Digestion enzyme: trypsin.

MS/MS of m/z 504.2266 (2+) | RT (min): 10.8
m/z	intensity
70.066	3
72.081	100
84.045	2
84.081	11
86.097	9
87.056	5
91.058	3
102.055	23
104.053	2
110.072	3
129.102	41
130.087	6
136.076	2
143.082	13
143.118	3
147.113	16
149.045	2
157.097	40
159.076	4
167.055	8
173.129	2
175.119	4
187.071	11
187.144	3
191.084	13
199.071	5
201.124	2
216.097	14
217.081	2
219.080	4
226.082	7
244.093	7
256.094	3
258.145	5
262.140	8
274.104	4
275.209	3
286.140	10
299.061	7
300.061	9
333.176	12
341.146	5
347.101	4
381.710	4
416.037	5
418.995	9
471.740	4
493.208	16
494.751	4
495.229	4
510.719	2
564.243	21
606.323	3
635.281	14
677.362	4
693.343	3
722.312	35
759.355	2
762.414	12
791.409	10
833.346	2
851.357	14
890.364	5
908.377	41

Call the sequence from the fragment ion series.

The precursor at m/z 504.2266, charge 2+, has a neutral mass of 1006.439 Da.

Reading from the C-terminal end, the y series starts at water plus a proton (19.018):
y1 147.113: +128.095 = K
y2 262.140: +115.027 = D
y3 333.176: +71.036 = A
y4 493.208: +160.032 = C(+57.02)
y5 564.243: +71.035 = A
y6 635.281: +71.038 = A
y7 722.312: +87.031 = S
y8 851.357: +129.045 = E
y9 908.377: +57.020 = G
Step from the last y ion to MH+: 99.07 = V

b ions in order from the N-terminus, measured from a proton (1.007):
b? 157.097: +156.090 = a gap (could be R, or G + V, in either order)
b? 286.140: +129.043 = E

Peptide match VGESAAC(cam)ADK; calc. mass 1006.439 Da.

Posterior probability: 99%
Peak assignments: {"72.081": "imm V", "84.045": "imm E-H2O", "84.081": "imm K-NH3", "102.055": "imm E", "129.102": "a(2)", "130.087": "y(1)-NH3", "143.082": "int. AA", "147.113": "y(1)", "157.097": "b(2)", "159.076": "int. SA", "187.071": "int. GE", "199.071": "int. ES-H2O", "217.081": "int. ES", "256.094": "int. GES-H2O", "258.145": "a(3)", "262.140": "y(2)", "274.104": "int. GES", "286.140": "b(3)", "333.176": "y(3)", "347.101": "int. C(cam)AD", "493.208": "y(4)", "564.243": "y(5)", "635.281": "y(6)", "722.312": "y(7)", "833.346": "y(8)-H2O", "851.357": "y(8)", "890.364": "y(9)-H2O", "908.377": "y(9)"}